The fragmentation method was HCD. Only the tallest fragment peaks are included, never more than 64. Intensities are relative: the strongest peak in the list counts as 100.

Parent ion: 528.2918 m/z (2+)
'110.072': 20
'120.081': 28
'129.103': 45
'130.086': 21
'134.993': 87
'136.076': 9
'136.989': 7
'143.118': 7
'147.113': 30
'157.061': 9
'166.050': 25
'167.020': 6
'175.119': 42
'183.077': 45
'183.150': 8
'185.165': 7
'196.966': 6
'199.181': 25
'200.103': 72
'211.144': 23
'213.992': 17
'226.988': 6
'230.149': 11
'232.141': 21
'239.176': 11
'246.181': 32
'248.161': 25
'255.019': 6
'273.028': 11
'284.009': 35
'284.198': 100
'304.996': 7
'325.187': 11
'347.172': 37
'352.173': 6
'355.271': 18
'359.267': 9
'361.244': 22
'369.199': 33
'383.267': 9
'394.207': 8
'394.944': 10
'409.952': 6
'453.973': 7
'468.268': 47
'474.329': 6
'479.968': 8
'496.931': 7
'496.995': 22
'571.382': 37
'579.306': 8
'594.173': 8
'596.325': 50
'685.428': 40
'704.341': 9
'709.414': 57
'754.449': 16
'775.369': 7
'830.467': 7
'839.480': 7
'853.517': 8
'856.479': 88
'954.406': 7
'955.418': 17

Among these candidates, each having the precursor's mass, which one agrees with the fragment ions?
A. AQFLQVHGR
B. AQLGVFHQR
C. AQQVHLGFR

Choose A, AQFLQVHGR.

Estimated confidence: 0.99
Interpreted peaks:
y1: 175.119
y2: 232.141
y3: 369.199
y4: 468.268
y5: 596.325
y6: 709.414
y7: 856.479
b2: 200.103
b3: 347.172
y3-NH3: 352.173
y5-NH3: 579.306
b2-NH3: 183.077
imm(H): 110.072
imm(F): 120.081